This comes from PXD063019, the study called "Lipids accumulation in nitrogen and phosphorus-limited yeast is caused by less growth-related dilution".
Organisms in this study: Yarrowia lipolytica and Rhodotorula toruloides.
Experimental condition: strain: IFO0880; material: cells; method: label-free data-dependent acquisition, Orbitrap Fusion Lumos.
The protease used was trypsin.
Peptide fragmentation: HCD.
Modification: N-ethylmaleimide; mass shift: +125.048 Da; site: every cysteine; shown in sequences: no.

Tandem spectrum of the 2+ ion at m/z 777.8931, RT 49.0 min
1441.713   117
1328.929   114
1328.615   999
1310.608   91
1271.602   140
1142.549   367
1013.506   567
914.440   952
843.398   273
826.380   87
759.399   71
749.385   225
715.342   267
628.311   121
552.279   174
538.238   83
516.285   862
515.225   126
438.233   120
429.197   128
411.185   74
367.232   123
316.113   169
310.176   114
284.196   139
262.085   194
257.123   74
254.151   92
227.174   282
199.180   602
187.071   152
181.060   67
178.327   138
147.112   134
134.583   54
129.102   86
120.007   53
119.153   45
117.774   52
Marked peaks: {"147.112": "y1 +K", "310.176": "y2 +Y", "438.233": "y4 +GA", "552.279": "y5 +N", "715.342": "y6 +Y", "843.398": "y7 +Q", "914.440": "y8 +A", "1013.506": "y9 +V", "1142.549": "y10 +E", "1271.602": "y11 +E", "1328.615": "y12 +G", "1441.713": "y13 +L", "227.174": "b2 +IL", "284.196": "b3 +G", "129.102": "y1-H2O", "826.380": "y7-NH3", "1310.608": "y12-H2O", "199.180": "a2", "187.071": "int GE", "316.113": "int GEE", "429.197": "int LGEE"}
Ranking: {"ILGEEVAQYNGAYK": 0.99}
Elemental formula: C70H107N17O23
Precursor error: -0.6 ppm
Explained intensity: 70%
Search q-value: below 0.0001
Specificity: one end was not made by the enzyme
Stretches of unproven order: G11-A12